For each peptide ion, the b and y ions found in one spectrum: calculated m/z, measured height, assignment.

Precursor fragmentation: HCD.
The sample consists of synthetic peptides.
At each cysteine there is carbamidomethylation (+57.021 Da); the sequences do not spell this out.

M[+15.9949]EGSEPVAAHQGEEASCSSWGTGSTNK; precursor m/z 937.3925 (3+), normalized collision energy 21
277.085;400 <b2+>
334.107;100 <b3+>
421.139;100 <b4+>
506.257;100 <y5+>
550.181;400 <b5+>
664.326;200 <y7+>
770.323;200 <b15++>
813.839;100 <b16++>
850.405;200 <y8+>
893.854;100 <b17++>
961.900;100 <y18++>
997.419;100 <y19++>
1024.469;200 <y10+>
1032.937;200 <y20++>
1130.998;1000 <y22++>
1195.519;200 <y23++>
1239.035;200 <y24++>
1267.546;500 <y25++>

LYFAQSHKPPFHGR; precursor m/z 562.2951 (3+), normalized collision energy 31
175.119;170 <y1+>
232.140;90 <y2+>
277.155;620 <b2+>
307.164;40 <y5++>
355.690;160 <y6++>
369.199;120 <y3+>
419.738;40 <y7++>
424.223;110 <b3+>
488.267;40 <y8++>
516.268;90 <y4+>
531.783;90 <y9++>
595.812;90 <y10++>
613.320;130 <y5+>
623.319;10 <b5+>
631.331;320 <y11++>
704.865;1000 <y12++>
710.373;810 <y6+>
786.397;320 <y13++>
838.468;1000 <y7+>
847.410;10 <b7+>
975.505;70 <b8+>
975.527;520 <y8+>
1062.559;50 <y9+>

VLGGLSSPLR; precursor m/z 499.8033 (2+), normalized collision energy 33
175.119;20 <y1+>
213.160;150 <b2+>
270.181;20 <b3+>
327.203;30 <b4+>
385.256;30 <y3+>
450.269;10 <y9++>
472.288;50 <y4+>
559.320;220 <y5+>
672.404;40 <y6+>
729.425;90 <y7+>
786.447;1000 <y8+>
899.531;90 <y9+>

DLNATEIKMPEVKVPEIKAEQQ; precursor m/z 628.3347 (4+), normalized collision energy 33
147.076;840 <y1+>
229.118;780 <b2+>
275.135;100 <y2+>
343.161;320 <b3+>
404.178;10 <y3+>
414.198;110 <b4+>
471.748;590 <y8++>
475.215;40 <y4+>
498.944;50 <y13+++>
515.246;30 <b5+>
521.282;90 <y9++>
603.310;260 <y5+>
623.017;30 <y16+++>
634.864;50 <y11++>
644.289;30 <b6+>
666.031;20 <y17+++>
699.385;70 <y12++>
699.714;80 <y18+++>
716.394;150 <y6+>
723.393;50 <y19+++>
735.387;20 <b13++>
747.912;190 <y13++>
757.373;30 <b7+>
761.407;140 <y20+++>
813.432;120 <y14++>
845.436;70 <y7+>
877.479;80 <y15++>
885.468;20 <b8+>
934.021;30 <y16++>
942.489;1000 <y8+>
998.543;30 <y17++>
1016.508;30 <b9+>
1041.557;130 <y9+>
1049.067;20 <y18++>
1113.561;80 <b10+>
1169.652;20 <y10+>

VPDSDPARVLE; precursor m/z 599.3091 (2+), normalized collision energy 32
148.060;90 <y1+>
197.128;80 <b2+>
261.145;50 <y2+>
312.155;50 <b3+>
342.706;20 <y6++>
399.187;20 <b4+>
419.706;120 <b8++>
469.241;40 <b9++>
514.214;100 <b5+>
516.314;10 <y4+>
525.783;30 <b10++>
549.775;1000 <y10++>
587.351;20 <y5+>
684.404;1000 <y6+>
799.431;140 <y7+>
838.405;80 <b8+>
886.463;350 <y8+>
937.474;30 <b9+>
1001.490;540 <y9+>
1098.543;220 <y10+>

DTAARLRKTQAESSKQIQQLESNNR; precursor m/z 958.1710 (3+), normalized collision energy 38
175.119;830 <y1+>
217.082;210 <b2+>
288.119;140 <b3+>
289.162;150 <y2+>
359.156;60 <b4+>
392.725;70 <b7++>
403.205;140 <y3+>
456.772;110 <b8++>
490.237;980 <y4+>
515.257;190 <b5+>
571.325;110 <b10++>
606.844;100 <b11++>
619.279;480 <y5+>
628.341;90 <b6+>
671.365;350 <b12++>
679.363;60 <y11++>
714.881;90 <b13++>
732.363;650 <y6+>
758.397;190 <b14++>
766.395;60 <y13++>
784.442;170 <b7+>
822.445;710 <b15++>
860.422;720 <y7+>
886.474;460 <b16++>
943.016;150 <b17++>
988.481;1000 <y8+>
1007.045;220 <b18++>
1071.075;180 <b19++>
1101.565;780 <y9+>
1179.628;100 <y20++>
1192.138;90 <b21++>
1229.623;410 <y10+>
1357.718;90 <y11+>